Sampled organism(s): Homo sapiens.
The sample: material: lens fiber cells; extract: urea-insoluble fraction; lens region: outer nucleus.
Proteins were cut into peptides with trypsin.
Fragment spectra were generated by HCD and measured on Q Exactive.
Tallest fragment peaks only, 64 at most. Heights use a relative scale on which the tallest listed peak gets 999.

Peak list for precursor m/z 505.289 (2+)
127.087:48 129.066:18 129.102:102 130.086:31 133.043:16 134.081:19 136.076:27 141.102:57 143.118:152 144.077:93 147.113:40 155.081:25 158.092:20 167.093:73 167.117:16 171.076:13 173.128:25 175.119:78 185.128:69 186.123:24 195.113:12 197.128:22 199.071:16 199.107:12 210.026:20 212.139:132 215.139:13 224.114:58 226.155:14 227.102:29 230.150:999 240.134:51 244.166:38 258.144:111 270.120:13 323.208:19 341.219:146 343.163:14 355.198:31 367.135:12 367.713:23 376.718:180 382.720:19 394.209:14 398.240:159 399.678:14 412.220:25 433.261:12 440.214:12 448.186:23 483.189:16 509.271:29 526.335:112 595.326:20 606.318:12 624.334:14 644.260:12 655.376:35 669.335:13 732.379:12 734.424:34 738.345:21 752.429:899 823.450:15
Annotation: 230.150 is a2, 752.429 is y7, 376.718 is y7++, 398.240 is y4, 341.219 is y3, 526.335 is y5, 258.144 is b2, 129.102 is y1-H2O, 240.134 is b2-H2O, 127.087 is internal GP-CO, 147.113 is y1, 244.166 is y2, 655.376 is y6, 734.424 is y7-H2O, 130.086 is y1-NH3, 355.198 is b3, 509.271 is internal PEKGP, 227.102 is internal PE, 155.081 is internal GP, 412.220 is internal PEKG, 186.123 is internal KG, 367.713 is y7-H2O++, 323.208 is y3-H2O, 167.117 is internal PP-CO, 226.155 is y2-H2O, 195.113 is internal PP, 199.107 is internal PE-CO, 433.261 is y8++
First choice: [+57.0215]-SLPEKGPPK, probability 0.85
Modifications: carbamidomethylation on the N-terminus | Molecular formula: C45H76N12O14 | Bonds covered: 8 of 8